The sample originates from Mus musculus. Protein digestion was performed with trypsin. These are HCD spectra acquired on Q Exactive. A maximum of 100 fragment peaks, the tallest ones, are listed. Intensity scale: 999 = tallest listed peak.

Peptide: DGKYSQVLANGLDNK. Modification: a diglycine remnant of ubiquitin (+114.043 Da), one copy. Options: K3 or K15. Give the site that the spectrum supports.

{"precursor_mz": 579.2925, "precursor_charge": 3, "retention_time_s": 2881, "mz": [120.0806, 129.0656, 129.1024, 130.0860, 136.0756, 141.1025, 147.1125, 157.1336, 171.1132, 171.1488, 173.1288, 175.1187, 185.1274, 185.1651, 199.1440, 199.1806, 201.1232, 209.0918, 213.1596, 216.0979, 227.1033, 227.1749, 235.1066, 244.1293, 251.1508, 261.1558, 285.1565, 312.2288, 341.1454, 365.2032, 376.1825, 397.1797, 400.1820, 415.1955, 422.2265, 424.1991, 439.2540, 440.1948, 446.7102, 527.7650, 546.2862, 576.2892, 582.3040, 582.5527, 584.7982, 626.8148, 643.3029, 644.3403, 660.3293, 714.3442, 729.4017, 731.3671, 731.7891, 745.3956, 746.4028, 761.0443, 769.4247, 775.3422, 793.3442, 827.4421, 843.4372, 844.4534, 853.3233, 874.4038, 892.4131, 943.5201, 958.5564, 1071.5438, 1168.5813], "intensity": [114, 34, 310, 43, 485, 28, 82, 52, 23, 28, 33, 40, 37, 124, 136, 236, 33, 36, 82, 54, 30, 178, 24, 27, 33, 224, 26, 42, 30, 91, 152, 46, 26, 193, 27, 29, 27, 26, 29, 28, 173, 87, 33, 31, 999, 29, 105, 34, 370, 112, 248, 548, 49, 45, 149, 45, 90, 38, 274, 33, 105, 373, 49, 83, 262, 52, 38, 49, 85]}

K3 bears the modification, and the peptide is DGK[+114.0429]YSQVLANGLDNK. A fit to y7 at 731.3671, b6 at 793.3442 and y8 at 844.4534 is obtained with K3 and not with K15.

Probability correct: 99%
Peak annotations: 731.3671 -> y7 | 136.0756 -> Imm-Y | 844.4534 -> y8 | 660.3293 -> y6 | 129.1024 -> y1-18 | 793.3442 -> b6 | 892.4131 -> b7 | 261.1558 -> y2 | 415.1955 -> b3 | 546.2862 -> y5 | 376.1825 -> y3 | 185.1651 -> internal VL-28 | 714.3442 -> y7-17 | 643.3029 -> y6-17 | 874.4038 -> b7-18 | 213.1596 -> internal VL | 147.1125 -> y1 | 216.0979 -> internal SQ | 157.1336 -> internal LA-28 | 943.5201 -> y9 | 397.1797 -> b6(2+) | 130.0860 -> y1-17 | 775.3422 -> b6-18 | 185.1274 -> internal LA | 446.7102 -> b7(2+) | 244.1293 -> y2-17 | 285.1565 -> internal NGL | 400.1820 -> internal NGLD | 171.1132 -> internal GL